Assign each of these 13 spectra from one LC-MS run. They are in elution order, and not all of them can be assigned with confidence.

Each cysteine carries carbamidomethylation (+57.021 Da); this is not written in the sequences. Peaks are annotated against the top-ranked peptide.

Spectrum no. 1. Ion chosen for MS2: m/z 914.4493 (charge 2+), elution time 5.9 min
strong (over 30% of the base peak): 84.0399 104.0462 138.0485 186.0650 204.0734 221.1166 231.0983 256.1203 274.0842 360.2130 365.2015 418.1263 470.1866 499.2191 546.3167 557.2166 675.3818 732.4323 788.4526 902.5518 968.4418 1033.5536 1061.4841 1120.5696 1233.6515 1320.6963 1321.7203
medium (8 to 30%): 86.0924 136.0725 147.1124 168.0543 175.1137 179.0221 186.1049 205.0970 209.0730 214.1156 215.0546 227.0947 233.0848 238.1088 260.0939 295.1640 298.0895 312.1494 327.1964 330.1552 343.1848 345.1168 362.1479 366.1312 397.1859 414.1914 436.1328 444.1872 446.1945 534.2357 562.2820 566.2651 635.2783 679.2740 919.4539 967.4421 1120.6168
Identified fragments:
y1 +K	147.1124
y5	546.3167
y7 +LE	788.4526
y9 +NM	1033.5536
y10 +S	1120.5696
y11 +I	1233.6515
y12 +S	1320.6963
b3-H2O	362.1479
Call: FTMQSISNMLESVNVK [90%]
Protein: Flagellar P-ring protein (flgI, O25028)
Position in protein: 56-71
Order not shown by the fragments: F1-Q4, N8-M9, L10-E11, S12-V15

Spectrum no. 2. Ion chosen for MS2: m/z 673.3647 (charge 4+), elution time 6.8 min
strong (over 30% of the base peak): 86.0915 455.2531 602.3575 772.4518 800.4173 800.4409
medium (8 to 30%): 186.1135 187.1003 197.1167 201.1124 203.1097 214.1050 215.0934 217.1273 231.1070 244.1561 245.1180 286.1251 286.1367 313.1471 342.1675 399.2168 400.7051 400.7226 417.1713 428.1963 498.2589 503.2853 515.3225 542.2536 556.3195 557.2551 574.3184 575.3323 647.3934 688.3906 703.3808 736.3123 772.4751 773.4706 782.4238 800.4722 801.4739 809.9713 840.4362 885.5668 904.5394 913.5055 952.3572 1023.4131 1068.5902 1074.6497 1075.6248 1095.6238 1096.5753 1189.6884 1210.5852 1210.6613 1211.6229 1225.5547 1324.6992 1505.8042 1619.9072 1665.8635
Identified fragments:
y5	556.3195
y6 +F	703.3808
y7 +P	800.4409
y7++	400.7226
y8 +I	913.5055
b4	455.2531
y7-H2O	782.4238
b13-NH3	1505.8042
Call: NVQIDPLFRPNDIAAIIPFTPNPK [60%]

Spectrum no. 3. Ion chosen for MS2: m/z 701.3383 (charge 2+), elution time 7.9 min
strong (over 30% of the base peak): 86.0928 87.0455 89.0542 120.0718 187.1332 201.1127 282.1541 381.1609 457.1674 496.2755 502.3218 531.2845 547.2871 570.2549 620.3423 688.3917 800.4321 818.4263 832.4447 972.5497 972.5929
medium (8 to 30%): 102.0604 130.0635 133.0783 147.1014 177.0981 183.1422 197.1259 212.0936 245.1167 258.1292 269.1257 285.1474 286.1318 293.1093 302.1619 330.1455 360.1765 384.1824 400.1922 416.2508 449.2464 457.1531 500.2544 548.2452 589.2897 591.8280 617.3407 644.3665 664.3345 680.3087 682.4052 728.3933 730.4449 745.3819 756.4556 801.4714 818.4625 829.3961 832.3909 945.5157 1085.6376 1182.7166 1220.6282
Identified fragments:
y3 +IQR	416.2508
y4 +D	531.2845
y5 +L	644.3665
y7 +MG	832.4447
y8 +L	945.5157
b4	457.1674
b5 +L	570.2549
immonium L/I	86.0928
Call: [Gln->pyro-Glu]-QVDMLMGLDIQR [90%]
Order not shown by the fragments: Q1-M4, M6-G7, I10-R12

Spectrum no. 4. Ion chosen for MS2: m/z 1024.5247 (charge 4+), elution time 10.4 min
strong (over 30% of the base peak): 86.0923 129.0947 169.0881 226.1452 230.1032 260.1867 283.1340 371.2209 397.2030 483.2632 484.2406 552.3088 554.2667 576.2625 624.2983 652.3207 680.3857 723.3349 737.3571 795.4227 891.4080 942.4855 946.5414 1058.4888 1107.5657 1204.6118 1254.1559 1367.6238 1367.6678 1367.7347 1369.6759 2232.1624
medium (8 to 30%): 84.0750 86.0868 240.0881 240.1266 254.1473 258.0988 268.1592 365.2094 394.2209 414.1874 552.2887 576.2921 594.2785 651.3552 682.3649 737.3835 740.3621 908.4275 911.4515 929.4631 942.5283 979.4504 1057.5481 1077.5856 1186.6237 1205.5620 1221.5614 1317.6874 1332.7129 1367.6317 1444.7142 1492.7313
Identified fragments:
y4	552.3088
y5 +K	680.3857
y6 +D	795.4227
y7 +F	942.4855
y9 +FD	1204.6118
y10 +Y	1367.6678
y23++	1317.6874
b4	483.2632
b6 +QE	740.3621
b12	1332.7129
b5-NH3	594.2785
b6-NH3	723.3349
b8-NH3	891.4080
b11-NH3	1186.6237
b13-NH3	1444.7142
b21-NH3++	1107.5657
internal EEKP	484.2406
internal FDKY	554.2667
Call: QEPKQEPAPVVEEKPAVESGTIIASIYFDFDKYEIK [90%]
Order not shown by the fragments: Q1-K4, Q5-E6, P7-E12, K14-I26, F28-D29, Y33-K36

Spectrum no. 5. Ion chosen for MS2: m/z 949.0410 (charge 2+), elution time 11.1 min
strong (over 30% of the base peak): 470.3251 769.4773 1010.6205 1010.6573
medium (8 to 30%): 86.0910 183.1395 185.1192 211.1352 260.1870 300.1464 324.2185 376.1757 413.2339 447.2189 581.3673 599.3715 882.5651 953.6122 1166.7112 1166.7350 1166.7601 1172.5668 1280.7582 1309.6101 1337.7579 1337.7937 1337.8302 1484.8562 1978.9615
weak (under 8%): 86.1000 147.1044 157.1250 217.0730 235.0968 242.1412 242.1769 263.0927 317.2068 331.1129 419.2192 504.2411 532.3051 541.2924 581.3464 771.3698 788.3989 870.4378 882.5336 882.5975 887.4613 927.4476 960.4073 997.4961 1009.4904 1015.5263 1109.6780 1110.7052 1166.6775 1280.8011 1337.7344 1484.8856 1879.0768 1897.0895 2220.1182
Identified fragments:
y4	470.3251
y5 +E	599.3715
y7 +GL	769.4773
y8 +L	882.5651
y9 +A	953.6122
y10 +G	1010.6205
y11 +V	1109.6780
y12 +G	1166.7112
y13 +N	1280.7582
y14 +G	1337.7937
y15 +F	1484.8562
b4	413.2339
b8	788.3989
b9 +V	887.4613
b11 +GA	1015.5263
y5-H2O	581.3673
b8-NH3	771.3698
b9-NH3	870.4378
b10-NH3	927.4476
b11-H2O	997.4961
p	1897.0895
Call: IALDFGNGVGALGLEPILK [99%]
Order not shown by the fragments: I1-D4, G13-L14, P16-K19

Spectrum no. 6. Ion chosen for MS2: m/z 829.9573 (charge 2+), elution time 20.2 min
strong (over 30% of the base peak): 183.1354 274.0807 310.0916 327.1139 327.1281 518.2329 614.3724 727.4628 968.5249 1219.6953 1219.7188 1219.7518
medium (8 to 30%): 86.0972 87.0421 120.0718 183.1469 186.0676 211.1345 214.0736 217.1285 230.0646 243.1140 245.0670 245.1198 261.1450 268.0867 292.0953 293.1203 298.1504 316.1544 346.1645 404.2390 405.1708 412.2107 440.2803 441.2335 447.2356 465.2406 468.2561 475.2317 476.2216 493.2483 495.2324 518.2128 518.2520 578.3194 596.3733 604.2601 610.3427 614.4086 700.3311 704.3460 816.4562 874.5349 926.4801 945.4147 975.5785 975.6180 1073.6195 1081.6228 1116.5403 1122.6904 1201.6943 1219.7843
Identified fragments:
y6	614.3724
y7 +L	727.4628
y8 +F	874.5349
y9 +T	975.5785
y11 +PF	1219.7188
y11++	610.3427
b3 +DNP	327.1281
y6-H2O	596.3733
y11-H2O	1201.6943
immonium L/I	86.0972
Call: DNPIPFTFLPISGLK [90%]
Order not shown by the fragments: D1-P3, P5-F6, P10-K15

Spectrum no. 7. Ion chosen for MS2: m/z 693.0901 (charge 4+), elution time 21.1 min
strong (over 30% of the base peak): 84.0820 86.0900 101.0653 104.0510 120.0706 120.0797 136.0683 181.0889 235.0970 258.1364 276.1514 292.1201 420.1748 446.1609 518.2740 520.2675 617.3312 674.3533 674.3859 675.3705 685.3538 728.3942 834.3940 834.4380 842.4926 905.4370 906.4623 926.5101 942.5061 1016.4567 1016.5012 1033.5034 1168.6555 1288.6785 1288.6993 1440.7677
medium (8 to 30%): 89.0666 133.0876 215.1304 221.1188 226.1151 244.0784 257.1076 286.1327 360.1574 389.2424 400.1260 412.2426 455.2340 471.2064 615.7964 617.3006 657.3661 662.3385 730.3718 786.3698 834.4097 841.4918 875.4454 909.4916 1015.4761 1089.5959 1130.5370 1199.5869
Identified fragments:
y2 +EK	276.1514
y3 +I	389.2424
y4 +E	518.2740
y6 +GV	674.3859
y7 +C	834.4097
y8 +A	905.4370
y9 +Q	1033.5034
b7	875.4454
b9 +IT	1089.5959
b11 +QA	1288.6785
y9-H2O	1015.4761
y9-NH3	1016.4567
b13-H2O	1440.7677
immonium K-NH3	84.0820
immonium M	104.0510
immonium F	120.0797
Call: YQQIADRITQALGFMQACGVEIEK [90%]
Order not shown by the fragments: Y1-R7, I8-T9, Q10-A11, L12-M15, G19-V20, E23-K24

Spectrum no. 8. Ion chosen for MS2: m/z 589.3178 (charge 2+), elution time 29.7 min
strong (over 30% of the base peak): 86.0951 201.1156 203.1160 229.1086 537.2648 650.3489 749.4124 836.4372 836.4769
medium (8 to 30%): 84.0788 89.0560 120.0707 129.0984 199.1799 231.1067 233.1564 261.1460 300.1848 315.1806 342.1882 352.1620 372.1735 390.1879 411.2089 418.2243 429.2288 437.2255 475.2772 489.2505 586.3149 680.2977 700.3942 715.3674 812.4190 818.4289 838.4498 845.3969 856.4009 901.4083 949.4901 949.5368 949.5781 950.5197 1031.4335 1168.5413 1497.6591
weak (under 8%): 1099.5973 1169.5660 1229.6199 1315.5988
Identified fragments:
y4	537.2648
y5 +L	650.3489
y6 +V	749.4124
y7 +S	836.4372
y8 +L	949.5368
y8++	475.2772
b4	429.2288
y7-H2O	818.4289
immonium L/I	86.0951
Call: DLLSVLFENK [99%]
Order not shown by the fragments: D1-L2, F7-K10

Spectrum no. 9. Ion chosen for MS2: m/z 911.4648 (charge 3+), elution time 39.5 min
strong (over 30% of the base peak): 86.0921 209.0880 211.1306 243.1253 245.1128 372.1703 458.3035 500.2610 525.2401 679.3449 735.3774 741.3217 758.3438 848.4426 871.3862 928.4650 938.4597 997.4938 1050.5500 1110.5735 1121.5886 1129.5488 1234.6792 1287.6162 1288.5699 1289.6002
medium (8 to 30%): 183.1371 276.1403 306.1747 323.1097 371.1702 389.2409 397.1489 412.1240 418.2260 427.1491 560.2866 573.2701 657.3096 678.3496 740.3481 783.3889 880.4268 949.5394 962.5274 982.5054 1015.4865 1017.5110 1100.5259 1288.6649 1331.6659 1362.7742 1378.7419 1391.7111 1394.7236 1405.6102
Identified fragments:
y3 +IEK	389.2409
y6 +ASM	678.3496
y7 +G	735.3774
y8 +L	848.4426
y10 +TT	1050.5500
y11 +A	1121.5886
y12 +L	1234.6792
b6	657.3096
b7 +T	758.3438
b9 +IG	928.4650
b10 +S	1015.4865
b7-H2O	740.3481
b11-H2O	1110.5735
Call: FGLSDHTIGSLCPILATTLGASMIEK [90%]
Protein: Pseudaminic acid synthase (pseI, O24980)
Position in protein: 199-224
Order not shown by the fragments: F1-H6, I8-G9, L11-I14, A21-M23, I24-K26

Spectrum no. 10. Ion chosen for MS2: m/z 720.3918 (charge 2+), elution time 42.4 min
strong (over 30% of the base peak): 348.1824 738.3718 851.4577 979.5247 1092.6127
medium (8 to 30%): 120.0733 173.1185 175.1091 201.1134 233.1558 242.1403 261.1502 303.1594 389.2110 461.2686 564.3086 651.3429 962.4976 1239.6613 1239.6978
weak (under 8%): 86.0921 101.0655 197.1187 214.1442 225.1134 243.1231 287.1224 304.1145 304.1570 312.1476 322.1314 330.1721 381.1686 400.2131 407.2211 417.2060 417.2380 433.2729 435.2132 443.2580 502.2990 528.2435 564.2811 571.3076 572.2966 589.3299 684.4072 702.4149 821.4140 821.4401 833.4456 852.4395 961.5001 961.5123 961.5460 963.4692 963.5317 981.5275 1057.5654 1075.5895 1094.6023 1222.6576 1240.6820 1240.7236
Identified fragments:
y2 +ER	304.1570
y3 +L	417.2380
y4 +F	564.3086
y5 +S	651.3429
y6 +S	738.3718
y7 +L	851.4577
y8 +Q	979.5247
y9 +L	1092.6127
y10 +F	1239.6613
b3 +SLF	348.1824
b4 +L	461.2686
b5 +Q	589.3299
b6 +L	702.4149
y3-NH3	400.2131
y7-H2O	833.4456
y8-H2O	961.5123
y8-NH3	962.4976
y9-NH3	1075.5895
y10-NH3	1222.6576
b3-H2O	330.1721
b4-H2O	443.2580
b5-NH3	572.2966
b6-H2O	684.4072
internal LFLQ	502.2990
Call: SLFLQLSSFLER [99%]
Order not shown by the fragments: S1-L2, E11-R12

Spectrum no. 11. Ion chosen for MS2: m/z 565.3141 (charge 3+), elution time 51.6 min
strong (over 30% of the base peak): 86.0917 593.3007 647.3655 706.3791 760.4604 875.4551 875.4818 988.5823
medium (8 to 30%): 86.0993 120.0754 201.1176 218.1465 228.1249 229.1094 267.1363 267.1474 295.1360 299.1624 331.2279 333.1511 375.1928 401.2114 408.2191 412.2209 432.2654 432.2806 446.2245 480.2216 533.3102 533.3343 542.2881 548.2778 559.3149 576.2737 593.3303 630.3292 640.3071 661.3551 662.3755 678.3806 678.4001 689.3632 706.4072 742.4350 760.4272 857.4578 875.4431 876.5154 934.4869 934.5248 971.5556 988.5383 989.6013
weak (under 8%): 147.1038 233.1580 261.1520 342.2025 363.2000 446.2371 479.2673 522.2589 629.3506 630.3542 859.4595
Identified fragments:
y2 +AK	218.1465
y3 +L	331.2279
y4 +T	432.2806
y5 +T	533.3343
y6 +N	647.3655
y7 +L	760.4604
y8 +D	875.4818
y9 +L	988.5823
b2 +FF	295.1360
b3 +L	408.2191
b4 +N	522.2589
b5 +A	593.3007
b6 +L	706.3791
b8 +LD	934.4869
y2-NH3	201.1176
y6-H2O	629.3506
y6-NH3	630.3542
y7-H2O	742.4350
y8-H2O	857.4578
y9-NH3	971.5556
b5-NH3	576.2737
b6-NH3	689.3632
a2	267.1474
p-H2O+++	559.3149
internal FLNA	446.2371
immonium L/I	86.0993
Call: FFLNALLDLNTTLAK [99%]
Order not shown by the fragments: A14-K15

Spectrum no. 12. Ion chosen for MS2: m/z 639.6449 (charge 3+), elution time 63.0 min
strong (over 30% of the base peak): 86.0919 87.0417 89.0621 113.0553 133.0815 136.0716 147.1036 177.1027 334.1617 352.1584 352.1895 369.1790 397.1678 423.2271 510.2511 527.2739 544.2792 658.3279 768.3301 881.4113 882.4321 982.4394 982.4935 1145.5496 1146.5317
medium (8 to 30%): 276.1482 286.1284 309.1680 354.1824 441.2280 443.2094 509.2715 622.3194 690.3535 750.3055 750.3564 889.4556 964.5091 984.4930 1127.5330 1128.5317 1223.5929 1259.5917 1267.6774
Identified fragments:
y2 +EK	276.1482
y3 +F	423.2271
y4 +S	510.2511
y6 +EE	768.3301
y7 +L	881.4113
y9 +YT	1145.5496
b5	527.2739
b6 +M	658.3279
y9-H2O	1127.5330
y9-NH3	1128.5317
b4-NH3	397.1678
b5-H2O	509.2715
immonium Y	136.0716
Call: QDGLLMIYTLEESFEK at M+1 [70%]; or EDGLLMIYTLEESFEK [20%]

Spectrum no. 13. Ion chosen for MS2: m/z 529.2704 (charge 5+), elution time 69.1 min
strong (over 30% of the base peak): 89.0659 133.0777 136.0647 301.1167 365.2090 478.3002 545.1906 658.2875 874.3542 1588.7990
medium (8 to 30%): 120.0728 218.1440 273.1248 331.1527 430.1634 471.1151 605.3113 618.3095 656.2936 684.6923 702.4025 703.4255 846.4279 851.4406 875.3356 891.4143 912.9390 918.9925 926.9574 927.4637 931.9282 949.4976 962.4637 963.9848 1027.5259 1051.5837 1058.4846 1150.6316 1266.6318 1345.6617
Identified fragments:
y4	478.3002
b4	545.1906
b5 +L	658.2875
b7 +SE	874.3542
b13	1588.7990
b15++ +TY	926.9574
b15+++	618.3095
b16++ +A	962.4637
b15++ isotope	927.4637
Call: HYEDLSEKISRVMTYAQLLFAK [90%]
Protein: M3 family oligoendopeptidase (F7218_01730, A0A7K1NZH6)
Position in protein: 54-75
Order not shown by the fragments: H1-D4, S6-E7, K8-M13, T14-Y15, Q17-L18, L19-K22

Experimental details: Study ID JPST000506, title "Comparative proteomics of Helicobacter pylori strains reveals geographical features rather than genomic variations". Conditions of this sample: organism: Helicobacter pylori. The proteins had been digested by trypsin.